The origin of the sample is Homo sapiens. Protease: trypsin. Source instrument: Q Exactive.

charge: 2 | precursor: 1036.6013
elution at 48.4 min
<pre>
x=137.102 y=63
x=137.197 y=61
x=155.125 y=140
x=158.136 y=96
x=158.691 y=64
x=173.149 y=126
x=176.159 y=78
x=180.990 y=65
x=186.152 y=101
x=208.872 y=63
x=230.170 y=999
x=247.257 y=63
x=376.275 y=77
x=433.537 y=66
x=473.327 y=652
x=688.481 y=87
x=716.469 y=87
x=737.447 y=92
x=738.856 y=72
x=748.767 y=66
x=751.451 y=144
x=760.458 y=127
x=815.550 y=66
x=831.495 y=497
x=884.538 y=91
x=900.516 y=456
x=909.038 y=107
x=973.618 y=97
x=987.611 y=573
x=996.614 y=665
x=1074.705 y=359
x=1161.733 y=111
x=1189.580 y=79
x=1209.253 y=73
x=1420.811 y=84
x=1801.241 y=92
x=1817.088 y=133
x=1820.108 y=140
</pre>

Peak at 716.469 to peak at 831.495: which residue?
Gap: 115.026 | Match: aspartate (D) | Residue mass: 115.027

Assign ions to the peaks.
cleaved tag at 230.17 | y1 at 376.28 | y2 at 473.33 | b2 at 716.47 | b7-H3PO4 2+ at 751.45 | b3 at 831.50 | b4-H3PO4 at 900.52 | p-H3PO4 2+ at 987.61 | y5 at 1074.71

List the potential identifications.
(+229.16)-EK(+229.16)DS(+79.97)PFK(+229.16)PK(+229.16) (prob. 99%)

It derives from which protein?
Retinoblastoma-binding protein 5 (RBBP5, Q15291), residues 494 to 502.